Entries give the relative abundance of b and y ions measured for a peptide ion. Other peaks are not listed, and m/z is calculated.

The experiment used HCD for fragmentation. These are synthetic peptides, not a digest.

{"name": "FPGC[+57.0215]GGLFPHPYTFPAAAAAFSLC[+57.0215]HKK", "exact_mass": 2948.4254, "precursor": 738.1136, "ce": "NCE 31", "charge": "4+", "mz": [147.113, 245.128, 275.208, 302.150, 386.710, 412.267, 460.245, 495.763, 531.282, 535.747, 566.800, 572.297, 627.322, 685.381, 686.364, 689.308, 705.359, 716.329, 754.382, 759.898, 772.413, 789.864, 810.422, 830.091, 836.376, 838.390, 873.909, 883.435, 891.953, 902.442, 909.427, 919.482, 933.429, 935.114, 940.480, 944.946, 980.464, 990.519, 1061.556, 1070.488, 1132.593, 1371.720], "rel_int": [32, 26, 16, 11, 5, 26, 42, 32, 26, 32, 16, 37, 32, 32, 47, 32, 21, 37, 16, 21, 95, 84, 26, 16, 53, 5, 95, 21, 16, 42, 100, 100, 21, 16, 68, 37, 16, 79, 42, 32, 26, 21], "ion": ["y1", "b2", "y2", "b3", "y6 2+", "y3", "y7 2+", "y8 2+", "y9 2+", "b10 2+", "y10 2+", "y4", "y17 3+", "y5", "y13 2+", "b7", "y19 3+", "b13 2+", "y20 3+", "y14 2+", "y6", "b14 2+", "y15 2+", "y23 3+", "b8", "b15 2+", "b16 2+", "y24 3+", "y16 2+", "y25 3+", "b17 2+", "y7", "b9", "b26 3+", "y17 2+", "b18 2+", "b19 2+", "y8", "y9", "b10", "y10", "y13"]}

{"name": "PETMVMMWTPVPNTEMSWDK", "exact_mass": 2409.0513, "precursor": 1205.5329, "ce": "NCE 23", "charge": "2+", "mz": [147.113, 227.103, 262.140, 328.150, 448.219, 459.191, 535.251, 558.259, 666.292, 689.300, 820.340, 896.382, 976.441, 1006.419, 1107.478, 1303.599, 1404.646, 1590.726, 1721.766, 1852.807], "rel_int": [2, 1, 3, 4, 4, 6, 8, 22, 6, 20, 26, 1, 2, 38, 94, 100, 39, 15, 3, 2], "ion": ["y1", "b2", "y2", "b3", "y3", "b4", "y4", "b5", "y5", "b6", "b7", "y7", "y16 2+", "b8", "y9", "y11", "y12", "y13", "y14", "y15"]}

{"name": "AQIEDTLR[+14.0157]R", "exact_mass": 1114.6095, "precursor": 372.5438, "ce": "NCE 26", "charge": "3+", "mz": [175.119, 200.103, 280.187, 337.701, 402.222, 458.764, 522.793], "rel_int": [5, 11, 21, 10, 22, 100, 9], "ion": ["y1", "b2", "y4 2+", "y5 2+", "y6 2+", "y7 2+", "y8 2+"]}

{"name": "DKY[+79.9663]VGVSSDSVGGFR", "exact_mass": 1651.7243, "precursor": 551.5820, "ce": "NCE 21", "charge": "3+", "mz": [175.119, 268.153, 311.669, 371.662, 379.209, 412.698, 415.178, 436.230, 456.215, 458.694, 516.208, 534.259, 535.299, 559.724, 609.258, 622.331, 637.769, 643.249, 737.358, 742.317, 824.390, 829.349, 911.422, 1031.408, 1118.440], "rel_int": [1, 2, 5, 6, 12, 6, 8, 100, 13, 2, 22, 5, 21, 29, 6, 26, 2, 8, 17, 33, 10, 7, 11, 8, 8], "ion": ["y1", "y5 2+", "y6 2+", "b6 2+", "y3", "y8 2+", "b7 2+", "y4", "y9 2+", "b8 2+", "b9 2+", "y11 2+", "y5", "b10 2+", "b11 2+", "y6", "b12 2+", "b5", "y7", "b6", "y8", "b7", "y9", "b9", "b10"]}

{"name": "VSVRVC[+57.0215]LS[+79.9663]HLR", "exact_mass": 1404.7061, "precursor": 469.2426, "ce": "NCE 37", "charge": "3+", "mz": [175.119, 187.108, 213.135, 221.642, 271.176, 288.203, 425.262, 442.277, 541.346, 701.376, 814.460], "rel_int": [100, 33, 5, 2, 11, 19, 24, 15, 5, 12, 2], "ion": ["y1", "b2", "y3 2+", "b4 2+", "b5 2+", "y2", "y3", "b4", "b5", "b6", "b7"]}

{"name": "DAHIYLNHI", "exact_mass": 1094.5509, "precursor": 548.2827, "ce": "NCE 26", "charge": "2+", "mz": [132.102, 269.161, 324.130, 383.204, 437.214, 455.251, 482.735, 490.769, 496.288, 600.278, 659.351, 713.362, 772.435, 827.405, 909.494, 964.464], "rel_int": [4, 24, 79, 13, 33, 100, 56, 22, 12, 12, 62, 12, 50, 38, 5, 6], "ion": ["y1", "y2", "b3", "y3", "b4", "y7 2+", "b8 2+", "y8 2+", "y4", "b5", "y5", "b6", "y6", "b7", "y7", "b8"]}

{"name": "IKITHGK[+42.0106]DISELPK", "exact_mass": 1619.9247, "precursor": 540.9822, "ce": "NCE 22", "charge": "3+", "mz": [242.186, 244.166, 297.192, 355.270, 357.250, 410.756, 468.269, 514.785, 524.811, 573.324, 583.314, 593.377, 632.848, 633.838, 686.408, 689.390, 690.380, 754.428, 801.435, 1028.562], "rel_int": [12, 10, 2, 2, 2, 4, 5, 4, 5, 5, 7, 3, 7, 12, 3, 7, 100, 25, 5, 2], "ion": ["b2", "y2", "b5 2+", "b3", "y3", "b7 2+", "b8 2+", "y9 2+", "b9 2+", "y5", "y10 2+", "b5", "b11 2+", "y11 2+", "y6", "b12 2+", "y12 2+", "y13 2+", "y7", "y9"]}

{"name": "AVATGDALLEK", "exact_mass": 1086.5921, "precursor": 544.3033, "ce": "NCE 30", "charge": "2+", "mz": [147.113, 171.113, 242.150, 276.155, 343.198, 389.239, 423.732, 459.251, 502.324, 573.361, 688.388, 745.409, 846.457, 917.494], "rel_int": [8, 65, 15, 5, 4, 10, 5, 2, 4, 10, 6, 38, 42, 100], "ion": ["y1", "b2", "b3", "y2", "b4", "y3", "y8 2+", "y9 2+", "y4", "y5", "y6", "y7", "y8", "y9"]}

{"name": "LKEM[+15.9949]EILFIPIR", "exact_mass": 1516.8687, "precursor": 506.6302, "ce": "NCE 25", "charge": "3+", "mz": [175.119, 193.132, 242.186, 249.674, 288.203, 323.208, 324.157, 379.750, 380.699, 385.256, 437.241, 498.340, 510.775, 645.408, 647.307, 758.492, 760.391, 873.475, 1020.543, 1133.627], "rel_int": [4, 9, 2, 4, 2, 2, 2, 2, 8, 100, 6, 28, 5, 66, 13, 19, 31, 20, 27, 2], "ion": ["y1", "y3 2+", "b2", "y4 2+", "y2", "y5 2+", "b5 2+", "y6 2+", "b6 2+", "y3", "b7 2+", "y4", "b8 2+", "y5", "b5", "y6", "b6", "b7", "b8", "b9"]}